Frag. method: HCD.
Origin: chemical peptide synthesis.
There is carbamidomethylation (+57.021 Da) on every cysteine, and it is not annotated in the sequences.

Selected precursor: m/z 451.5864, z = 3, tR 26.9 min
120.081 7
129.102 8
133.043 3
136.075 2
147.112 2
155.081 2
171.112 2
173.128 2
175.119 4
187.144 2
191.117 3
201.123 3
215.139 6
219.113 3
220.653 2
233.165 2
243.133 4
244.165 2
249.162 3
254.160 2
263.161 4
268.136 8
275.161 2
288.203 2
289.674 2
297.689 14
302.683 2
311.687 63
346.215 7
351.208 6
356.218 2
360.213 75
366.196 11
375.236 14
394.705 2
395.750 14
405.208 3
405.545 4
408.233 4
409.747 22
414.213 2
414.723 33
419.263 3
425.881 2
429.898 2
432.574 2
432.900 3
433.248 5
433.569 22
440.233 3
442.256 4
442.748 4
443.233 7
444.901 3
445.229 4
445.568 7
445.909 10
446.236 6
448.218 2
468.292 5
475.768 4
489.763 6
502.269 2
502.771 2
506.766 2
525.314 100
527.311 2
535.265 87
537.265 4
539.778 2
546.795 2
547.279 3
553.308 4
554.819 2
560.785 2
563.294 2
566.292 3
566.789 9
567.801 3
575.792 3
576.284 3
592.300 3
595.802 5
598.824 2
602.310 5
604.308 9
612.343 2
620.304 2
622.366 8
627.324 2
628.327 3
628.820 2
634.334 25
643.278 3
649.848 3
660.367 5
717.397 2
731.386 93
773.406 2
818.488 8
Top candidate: PRTLGPPVCSIR (99%)
PTMs: only the fixed ones
Molecular formula: C58H101N19O16S
Calculated mass: 1351.7394 Da
Precursor mass error: -1.5 ppm
Intensity explained: 70%
Precursor neutral mass: 1351.737 Da
Order taken from the database: P1-R2, T3-L4
Matched peaks:
immonium C(cam): 133.043
int GP: 155.081
int LG: 171.112
int SI-CO: 173.128
y1+: 175.119
int TL-CO: 187.144
int SI: 201.123
int TL: 215.139
b2+: 254.160
b5++: 263.161
y4++: 268.136
y2+: 288.203
b6-H2O++: 302.683
b6++: 311.687
b7-H2O++: 351.208
b7++: 360.213
y6++: 366.196
y3+: 375.236
b8++: 409.747
y7++: 414.723
y8++: 443.233
precursor-NH3+++: 445.909
b4+: 468.292
b9++: 489.763
b5+: 525.314
y4+: 535.265
b6+: 622.366
y5+: 634.334
y6+: 731.386
b8+: 818.488